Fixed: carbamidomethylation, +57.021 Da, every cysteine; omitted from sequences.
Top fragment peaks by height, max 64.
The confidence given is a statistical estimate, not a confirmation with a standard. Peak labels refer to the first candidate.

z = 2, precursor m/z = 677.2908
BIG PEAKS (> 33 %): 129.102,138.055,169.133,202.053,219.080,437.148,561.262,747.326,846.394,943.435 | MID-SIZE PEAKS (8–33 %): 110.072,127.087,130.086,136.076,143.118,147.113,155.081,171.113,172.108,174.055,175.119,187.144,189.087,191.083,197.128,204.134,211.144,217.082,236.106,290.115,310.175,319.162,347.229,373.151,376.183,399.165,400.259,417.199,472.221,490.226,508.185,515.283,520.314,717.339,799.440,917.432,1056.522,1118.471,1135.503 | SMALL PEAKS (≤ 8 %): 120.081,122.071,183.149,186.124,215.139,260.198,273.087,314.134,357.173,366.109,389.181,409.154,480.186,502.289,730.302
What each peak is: 147.113 [y1], 204.134 [y2], 319.162 [y3], 376.183 [y4], 490.226 [y5], 561.262 [y6], 747.326 [y8], 846.394 [y9], 917.432 [y10], 1135.503 [y11], 219.080 [b2], 437.148 [b3], 508.185 [b4], 129.102 [y1-H2O], 130.086 [y1-NH3], 186.124 [y2-H2O], 730.302 [y8-NH3], 1118.471 [y11-NH3], 155.081 [b2-CH4SO], 373.151 [b3-CH4SO], 191.083 [a2], 409.154 [a3], 143.118 [AV-CO internal], 171.113 [AV internal], 290.115 [W(+31.99)A internal], 366.109 [M(+15.99)W(+31.99) internal], 389.181 [W(+31.99)AV internal]
Best hit: AM(+15.99)W(+31.99)AVADANGDGK (prob. 0.90)
Molecular formula: C55H84N16O22S | Mass error: +0.3 ppm | Share of listed intensity explained: 49% | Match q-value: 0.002 | Order taken from the database: A1-M2, A6-D7

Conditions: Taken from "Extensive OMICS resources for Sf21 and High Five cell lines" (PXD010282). The study's record names Spodoptera frugiperda and Trichoplusia ni. Conditions of this sample: strain: Sf21; material: cells; extract: tryptic peptides, high pH reversed-phase prefractionated; method: MaxQuant Andromeda peak list, HCD FTMS. The peptides result from digestion with trypsin. The peak lists were processed by MaxQuant, which moves fragments of known charge to their 1+ m/z.